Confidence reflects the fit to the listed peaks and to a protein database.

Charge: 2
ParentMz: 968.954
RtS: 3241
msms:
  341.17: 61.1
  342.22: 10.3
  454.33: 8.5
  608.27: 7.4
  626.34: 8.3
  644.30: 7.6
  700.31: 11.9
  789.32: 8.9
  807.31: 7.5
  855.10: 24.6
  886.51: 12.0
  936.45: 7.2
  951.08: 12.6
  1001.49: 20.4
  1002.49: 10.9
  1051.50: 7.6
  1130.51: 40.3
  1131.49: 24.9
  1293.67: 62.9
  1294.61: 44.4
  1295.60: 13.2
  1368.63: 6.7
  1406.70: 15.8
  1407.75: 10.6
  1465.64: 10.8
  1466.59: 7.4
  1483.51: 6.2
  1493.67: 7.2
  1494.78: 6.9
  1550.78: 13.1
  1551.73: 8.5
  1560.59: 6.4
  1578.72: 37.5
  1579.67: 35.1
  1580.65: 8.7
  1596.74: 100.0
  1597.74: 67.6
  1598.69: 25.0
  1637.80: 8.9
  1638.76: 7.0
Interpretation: EVASGSLYEDWDMLPPK - 99%
Mods: none; Formula: C87H129N19O29S; Monoisotopic mass: 1935.8924 Da; Matched intensity: 89%; Cleavages seen: 12 of 16; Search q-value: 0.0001; Source protein: Calreticulin (Q9STD3); Residues: 193-209; Organism: Chlamydomonas reinhardtii; Measured neutral mass: 1935.893 Da; Residues the ladder does not order: E1-V2, D12-M13, P15-K17
Identified fragments:
- 341.17: y3
- 454.33: y4
- 626.34: b7-H2O
- 644.30: b7
- 700.31: y6
- 789.32: b8-H2O
- 807.31: b8
- 855.10: y15²⁺
- 886.51: y7
- 936.45: b9
- 1001.49: y8
- 1002.49: y8 iso1
- 1051.50: b10
- 1130.51: y9
- 1131.49: y9 iso1
- 1293.67: y10
- 1294.61: y10 iso1
- 1406.70: y11
- 1407.75: y11 iso1
- 1465.64: b13-H2O
- 1466.59: b13-H2O iso1
- 1483.51: b13
- 1493.67: y12
- 1494.78: y12 iso1
- 1550.78: y13
- 1551.73: y13 iso1
- 1578.72: b14-H2O
- 1579.67: b14-H2O iso1
- 1596.74: b14
- 1597.74: b14 iso1
- 1637.80: y14
- 1638.76: y14 iso1

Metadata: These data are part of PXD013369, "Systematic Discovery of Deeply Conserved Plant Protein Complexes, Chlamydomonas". organism=Chlamydomonas reinhardtii. Recorded for this sample: run type: fraction series; material: whole cells; fraction: 50. enzyme=trypsin. Dissociation method: CID. Low-resolution MS/MS; allow 0.5 m/z on fragment masses.